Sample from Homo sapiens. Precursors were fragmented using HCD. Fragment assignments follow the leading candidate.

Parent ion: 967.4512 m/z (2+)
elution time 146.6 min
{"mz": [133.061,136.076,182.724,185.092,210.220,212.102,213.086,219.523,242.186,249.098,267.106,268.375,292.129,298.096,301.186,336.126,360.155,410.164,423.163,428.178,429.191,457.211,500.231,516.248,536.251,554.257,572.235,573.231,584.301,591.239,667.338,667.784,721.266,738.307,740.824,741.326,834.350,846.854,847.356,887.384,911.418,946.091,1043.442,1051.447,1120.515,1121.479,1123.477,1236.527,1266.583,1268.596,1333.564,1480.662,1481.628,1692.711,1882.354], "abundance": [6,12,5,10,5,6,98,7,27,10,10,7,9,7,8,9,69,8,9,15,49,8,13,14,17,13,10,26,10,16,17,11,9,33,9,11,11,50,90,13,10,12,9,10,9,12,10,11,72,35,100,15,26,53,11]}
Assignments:
  292.129 y2 +C[+57.0215]L
  429.191 y3 +H
  500.231 y4 +A
  887.384 y7 +C[+57.0215]NL
  1121.479 y9 +AY
  1236.527 y10 +D
  1333.564 y11 +P
  1480.662 y12 +F
  740.824 y12^2
  1692.711 y14 +PD
  846.854 y14^2
  242.186 b2 +LK
  584.301 b5-NH3
  360.155 internal PDF
  572.235 internal PDFPD
  136.076 immonium Y
  741.326 y12^2 13C
  847.356 y14^2 13C
Potential peptides:
1) LKPDFPDAYC[+57.0215]NLAHC[+57.0215]L (confident)
Modifications: carbamidomethylation on C10 and carbamidomethylation on C15
Molecular formula: C86H128N22O25S2
Calculated monoisotopic mass: 1932.8862 Da
Precursor error: +0.8 ppm
Cleavages seen: 9 of 15
From protein: UDP-N-acetylglucosamine--peptide N-acetylglucosaminyltransferase 110 kDa subunit (OGT, O15294)
Organism: Homo sapiens
Precursor neutral mass: 1932.888 Da